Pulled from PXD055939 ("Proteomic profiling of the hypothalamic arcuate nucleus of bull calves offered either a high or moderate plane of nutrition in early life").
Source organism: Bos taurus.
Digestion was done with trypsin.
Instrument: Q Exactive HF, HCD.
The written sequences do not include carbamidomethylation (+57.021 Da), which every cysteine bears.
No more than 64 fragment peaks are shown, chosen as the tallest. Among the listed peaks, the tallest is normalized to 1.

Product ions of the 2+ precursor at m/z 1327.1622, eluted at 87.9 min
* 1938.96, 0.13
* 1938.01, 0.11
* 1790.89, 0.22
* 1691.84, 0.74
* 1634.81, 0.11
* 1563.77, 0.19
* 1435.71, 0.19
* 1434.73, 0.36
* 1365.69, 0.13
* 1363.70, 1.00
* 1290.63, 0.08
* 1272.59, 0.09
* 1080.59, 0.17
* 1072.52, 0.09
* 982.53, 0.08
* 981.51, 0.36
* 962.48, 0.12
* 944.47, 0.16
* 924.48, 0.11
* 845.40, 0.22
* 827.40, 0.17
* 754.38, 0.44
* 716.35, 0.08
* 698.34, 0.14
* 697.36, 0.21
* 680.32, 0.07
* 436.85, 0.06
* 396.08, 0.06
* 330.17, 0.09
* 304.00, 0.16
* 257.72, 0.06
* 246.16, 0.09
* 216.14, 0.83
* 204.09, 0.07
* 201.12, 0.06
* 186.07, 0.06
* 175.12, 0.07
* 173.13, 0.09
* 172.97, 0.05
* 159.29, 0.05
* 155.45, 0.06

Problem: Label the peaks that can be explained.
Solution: 175.12 = y1 +R, 246.16 = y2 +A, 697.36 = y7, 754.38 = y8 +G, 924.48 = y10 +GL, 981.51 = y11 +G, 1080.59 = y12 +V, 1363.70 = y15 +PGE, 1434.73 = y16 +A, 1563.77 = y17 +E, 1634.81 = y18 +A, 1691.84 = y19 +G, 1790.89 = y20 +V, 1938.01 = y21 +F, 201.12 = b2 +SI, 330.17 = b3 +E, 716.35 = b7, 962.48 = b9 +FV, 1290.63 = b13, 680.32 = y7-NH3, 698.34 = b7-H2O, 845.40 = b8-H2O, 944.47 = b9-H2O, 1072.52 = b11-H2O, 1272.59 = b13-H2O, 1938.96 = b21-H2O, 173.13 = a2

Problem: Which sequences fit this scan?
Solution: SIELDGTFVGAEAPGEVGGLGPGPAEAR
P(correct): 0.99

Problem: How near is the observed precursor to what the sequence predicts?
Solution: Compared with the calculated m/z (1327.1588), the error amounts to +2.5 ppm.

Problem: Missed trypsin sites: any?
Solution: None.